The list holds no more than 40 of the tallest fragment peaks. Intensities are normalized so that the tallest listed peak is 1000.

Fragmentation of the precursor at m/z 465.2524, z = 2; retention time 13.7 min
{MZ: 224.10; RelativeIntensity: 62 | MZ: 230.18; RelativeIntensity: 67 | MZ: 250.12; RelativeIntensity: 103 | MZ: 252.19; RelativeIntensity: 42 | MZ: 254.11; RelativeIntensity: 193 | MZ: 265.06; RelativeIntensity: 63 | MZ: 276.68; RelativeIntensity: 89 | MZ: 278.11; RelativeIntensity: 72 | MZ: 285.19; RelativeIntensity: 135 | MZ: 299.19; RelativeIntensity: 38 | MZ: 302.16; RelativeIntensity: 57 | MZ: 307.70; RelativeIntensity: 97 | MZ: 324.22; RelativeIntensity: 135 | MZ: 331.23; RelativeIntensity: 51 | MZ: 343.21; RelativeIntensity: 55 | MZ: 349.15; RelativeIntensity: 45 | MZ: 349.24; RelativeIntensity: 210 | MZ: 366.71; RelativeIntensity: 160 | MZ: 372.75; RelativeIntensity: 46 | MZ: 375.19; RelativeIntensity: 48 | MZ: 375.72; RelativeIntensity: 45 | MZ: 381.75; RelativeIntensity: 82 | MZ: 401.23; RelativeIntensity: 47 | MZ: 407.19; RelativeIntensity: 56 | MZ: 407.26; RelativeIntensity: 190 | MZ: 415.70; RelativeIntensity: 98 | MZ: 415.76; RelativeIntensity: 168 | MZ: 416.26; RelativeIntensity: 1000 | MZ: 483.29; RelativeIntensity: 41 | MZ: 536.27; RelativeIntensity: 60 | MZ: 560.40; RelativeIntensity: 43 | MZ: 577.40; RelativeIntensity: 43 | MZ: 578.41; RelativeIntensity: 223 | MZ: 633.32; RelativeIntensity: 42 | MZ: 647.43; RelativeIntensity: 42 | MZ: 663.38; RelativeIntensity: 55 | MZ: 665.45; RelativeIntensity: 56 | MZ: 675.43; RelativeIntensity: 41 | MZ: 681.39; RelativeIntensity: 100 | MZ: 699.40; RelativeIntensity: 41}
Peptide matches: {"SPS[+79.9663]PK[+4.0251]PTK[+4.0251]": "75%", "S[+79.9663]PSPK[+4.0251]PTK[+4.0251]": "20%"}
The site of the modification is ambiguous.
Precursor neutral mass: 928.490 Da
Interpreted peaks for the leading candidate:
| m/z | ion |
|---|---|
| 230.18 | PK[+4.0251] internal |
| 252.19 | y2 |
| 254.11 | b3-H3PO4 |
| 265.06 | PS[+79.9663] internal |
| 324.22 | y6-H3PO4²⁺ |
| 331.23 | y3-H2O |
| 349.24 | y3 |
| 372.75 | y7-H3PO4²⁺ |
| 416.26 | precursor-H3PO4²⁺ |
| 483.29 | b5-H3PO4 |
| 560.40 | y5-H2O |
| 578.41 | y5 |
| 647.43 | y6-H3PO4 |
| 681.39 | b7-H3PO4 |

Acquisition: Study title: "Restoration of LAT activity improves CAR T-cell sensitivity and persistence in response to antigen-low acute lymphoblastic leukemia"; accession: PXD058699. Species sampled: Homo sapiens. Recorded for this sample: strain: Jurkat (CD22BBz CAR clone) co-incubated with NALM6; material: cells; time: 15 min co-incubation; extract: phosphopeptides (TiO2 and Fe-NTA enrichment); fraction: high pH fraction 11. Proteins were digested with trypsin. Mass spectrometer Q Exactive HF-X, fragmentation HCD.